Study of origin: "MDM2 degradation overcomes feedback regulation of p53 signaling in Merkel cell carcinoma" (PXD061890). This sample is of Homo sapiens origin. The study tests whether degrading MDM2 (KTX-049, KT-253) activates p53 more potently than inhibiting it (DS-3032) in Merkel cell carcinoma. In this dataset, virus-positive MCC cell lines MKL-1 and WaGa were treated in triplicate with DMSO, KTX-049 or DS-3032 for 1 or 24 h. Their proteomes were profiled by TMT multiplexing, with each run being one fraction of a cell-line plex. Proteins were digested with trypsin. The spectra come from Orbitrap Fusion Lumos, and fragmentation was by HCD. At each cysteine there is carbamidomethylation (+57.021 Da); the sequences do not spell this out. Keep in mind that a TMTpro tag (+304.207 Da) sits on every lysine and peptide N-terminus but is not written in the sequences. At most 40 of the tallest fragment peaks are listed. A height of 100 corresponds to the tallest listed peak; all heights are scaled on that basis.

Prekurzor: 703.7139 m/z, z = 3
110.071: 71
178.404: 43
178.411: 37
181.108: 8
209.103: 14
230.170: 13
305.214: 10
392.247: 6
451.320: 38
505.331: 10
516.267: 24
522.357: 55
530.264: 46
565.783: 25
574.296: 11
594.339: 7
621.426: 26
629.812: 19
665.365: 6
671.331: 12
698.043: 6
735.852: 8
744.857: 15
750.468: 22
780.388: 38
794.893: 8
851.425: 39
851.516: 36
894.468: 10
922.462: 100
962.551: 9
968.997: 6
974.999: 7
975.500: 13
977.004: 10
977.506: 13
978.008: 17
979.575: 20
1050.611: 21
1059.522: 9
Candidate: SLCDAAHAQTEVAK 99%
Chemical formula: C77[13C]14H151N21[15N]4O29S | Theoretical neutral mass: 2108.1181 Da | Mass error: +0.8 ppm | Backbone bonds with an ion: 13 of 13 | Protein: Mitochondrial import receptor subunit TOM70 (TOMM70, O94826) | Taxon: Homo sapiens | Peptide ends: one end was not made by the enzyme | Residues whose order the peaks leave open: none
Labelled peaks: imm H = 110.07 | AH-CO internal = 181.11 | AH internal = 209.10 | tag ion = 305.21 | b1 = 392.25 | y1 = 451.32 | b2 = 505.33 | y2 = 522.36 | b7^2+ = 530.26 | b8^2+ = 565.78 | y8^2+ = 594.34 | y3 = 621.43 | b9^2+ = 629.81 | b3 = 665.37 | b10-H2O^2+ = 671.33 | precursor-NH3^3+ = 698.04 | b11-H2O^2+ = 735.85 | b11^2+ = 744.86 | y4 = 750.47 | b4 = 780.39 | b5 = 851.43 | y5 = 851.52 | a6 = 894.47 | b6 = 922.46 | y6-NH3 = 962.55 | y6 = 979.58 | y7 = 1050.61 | b7 = 1059.52